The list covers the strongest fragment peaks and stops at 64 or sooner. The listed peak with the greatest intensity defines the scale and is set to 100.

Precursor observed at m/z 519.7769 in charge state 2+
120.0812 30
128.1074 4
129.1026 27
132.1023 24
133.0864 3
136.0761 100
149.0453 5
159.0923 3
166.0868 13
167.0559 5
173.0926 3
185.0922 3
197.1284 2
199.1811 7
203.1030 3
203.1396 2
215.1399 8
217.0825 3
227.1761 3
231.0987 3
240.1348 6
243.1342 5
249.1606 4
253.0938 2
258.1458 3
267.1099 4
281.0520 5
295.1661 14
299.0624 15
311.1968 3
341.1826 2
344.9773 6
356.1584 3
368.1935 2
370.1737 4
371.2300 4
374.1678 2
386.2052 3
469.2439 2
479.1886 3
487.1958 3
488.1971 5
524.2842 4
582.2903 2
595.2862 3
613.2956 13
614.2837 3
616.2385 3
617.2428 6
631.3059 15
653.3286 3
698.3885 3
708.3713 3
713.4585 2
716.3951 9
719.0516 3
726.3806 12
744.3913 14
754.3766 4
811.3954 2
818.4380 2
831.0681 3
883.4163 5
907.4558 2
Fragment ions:
132.1023,y1 +L
295.1661,y2 +Y
258.1458,b2 +KE
386.2052,b3 +Q
631.3059,b6 +SGT
744.3913,b7 +I
907.4558,b8 +Y
240.1348,b2-H2O
368.1935,b3-H2O
613.2956,b6-H2O
614.2837,b6-NH3
726.3806,b7-H2O
716.3951,a7
197.1284,int TI-H2O
215.1399,int TI
374.1678,int QSGT
136.0761,immonium Y
Rank 1: KEQSGTIYL [99%]
Modified residues: none
Calculated monoisotopic mass: 1037.5393 Da
Precursor mass error: -0.1 ppm
Matched intensity: 50%
Cleavages seen: 5 of 8
Protein's organism: Homo sapiens
Precursor neutral mass: 1037.539 Da
Order taken from the database: K1-E2, S4-T6

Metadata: Sample source (organism): Homo sapiens. Sample conditions: material: lung tumor tissue; clinical group: non-small cell lung carcinoma; extract: MHC class I immunoprecipitation (W6/32), eluted peptides. No protease was used to prepare these peptides. The measurements were made on orbitrap.